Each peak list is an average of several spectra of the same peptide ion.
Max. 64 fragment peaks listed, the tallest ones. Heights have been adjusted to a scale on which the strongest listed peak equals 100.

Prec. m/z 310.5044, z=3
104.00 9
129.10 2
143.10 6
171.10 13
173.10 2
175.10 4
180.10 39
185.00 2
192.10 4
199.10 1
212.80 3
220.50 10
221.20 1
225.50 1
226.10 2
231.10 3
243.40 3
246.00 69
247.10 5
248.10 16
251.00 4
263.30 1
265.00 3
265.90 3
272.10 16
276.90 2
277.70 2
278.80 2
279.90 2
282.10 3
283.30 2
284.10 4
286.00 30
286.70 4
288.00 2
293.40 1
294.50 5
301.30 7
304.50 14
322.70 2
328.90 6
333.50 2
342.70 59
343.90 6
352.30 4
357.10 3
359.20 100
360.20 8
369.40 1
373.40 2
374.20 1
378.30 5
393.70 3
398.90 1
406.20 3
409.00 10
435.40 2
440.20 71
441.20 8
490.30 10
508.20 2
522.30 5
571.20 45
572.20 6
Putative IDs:
1. REPGMLAR | 99%
Molecular formula: C38H68N14O11S; Calculated mass: 928.4913 Da; Matched intensity: 72%; Cleavages seen: 5 of 7; Source protein: Isoleucine--tRNA ligase (ileS, P00956)
Peaks accounted for: M immonium (104.00), y1 (175.10), y3++ (180.10), b4++ (220.50), y2 or y4++ (246.00), b5++ or b2 (286.00), p-H2O+++ (304.50), y6++ (322.70), b6++ (342.70), y3 (359.20), y3 iso1 (360.20), b4 (440.20), b4 iso1 (441.20), y4 (490.30), b5 (571.20), b5 iso1 (572.20)

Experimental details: The biological source of the sample is Escherichia coli. Fragmentation was done with CID. Fragments were measured at unit resolution, so match them within 0.5 m/z.